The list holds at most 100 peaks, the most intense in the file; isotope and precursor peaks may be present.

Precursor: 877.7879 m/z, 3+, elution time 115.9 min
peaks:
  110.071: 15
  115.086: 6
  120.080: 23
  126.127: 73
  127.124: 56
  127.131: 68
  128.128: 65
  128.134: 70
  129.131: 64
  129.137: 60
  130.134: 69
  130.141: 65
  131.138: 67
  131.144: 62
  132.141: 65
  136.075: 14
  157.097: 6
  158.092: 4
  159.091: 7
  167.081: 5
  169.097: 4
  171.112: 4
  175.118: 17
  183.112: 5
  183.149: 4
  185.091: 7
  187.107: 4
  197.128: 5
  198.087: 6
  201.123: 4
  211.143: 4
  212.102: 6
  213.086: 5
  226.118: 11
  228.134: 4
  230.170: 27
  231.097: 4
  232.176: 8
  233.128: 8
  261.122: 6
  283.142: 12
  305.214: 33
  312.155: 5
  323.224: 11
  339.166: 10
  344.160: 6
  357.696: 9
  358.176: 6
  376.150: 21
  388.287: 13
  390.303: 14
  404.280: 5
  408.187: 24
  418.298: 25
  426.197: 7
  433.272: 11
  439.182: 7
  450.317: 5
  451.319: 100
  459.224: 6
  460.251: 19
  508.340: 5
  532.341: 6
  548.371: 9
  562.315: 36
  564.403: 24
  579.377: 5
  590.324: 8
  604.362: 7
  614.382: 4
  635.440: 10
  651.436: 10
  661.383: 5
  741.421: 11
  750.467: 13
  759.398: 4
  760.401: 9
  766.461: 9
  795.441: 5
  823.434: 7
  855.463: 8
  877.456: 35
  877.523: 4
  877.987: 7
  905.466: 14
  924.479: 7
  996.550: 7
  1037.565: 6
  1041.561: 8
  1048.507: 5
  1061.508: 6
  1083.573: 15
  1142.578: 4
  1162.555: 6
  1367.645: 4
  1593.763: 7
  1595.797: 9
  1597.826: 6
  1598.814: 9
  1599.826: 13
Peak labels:
y1: 451.319
y2: 564.403
y3: 651.436
y4: 766.461
y6: 996.550
b2: 185.091
b10: 1048.507
b2-H2O: 167.081
a2: 157.097
int PPY: 358.176
int PYD: 376.150
int PPYT: 459.224
immonium F: 120.080
immonium Y: 136.075
tag ion: 305.214
reporter: 126.127
reporter: 127.124
reporter: 127.131
reporter: 128.128
reporter: 128.134
reporter: 129.131
reporter: 129.137
reporter: 130.134
reporter: 130.141
reporter: 131.138
reporter: 131.144
reporter: 132.141
Peptide call: SPPYTAFLGNLPYDVTEDSIK[TMTpro] (99%)
Formula: C115[13C]7H184N24[15N]2O38; Calculated mass: 2630.3440 Da; Bonds covered: 7 of 20; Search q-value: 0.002; Organism: Mus musculus; Observed mass: 2630.342 Da

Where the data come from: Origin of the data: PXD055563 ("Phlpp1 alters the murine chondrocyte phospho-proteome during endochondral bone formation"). In terms of species, the sample is from Mus musculus. Experimental condition: material: chondrocytes; extract: total protein (unenriched); fraction: 01. The protease used was trypsin. MS/MS acquired on Orbitrap Fusion Lumos.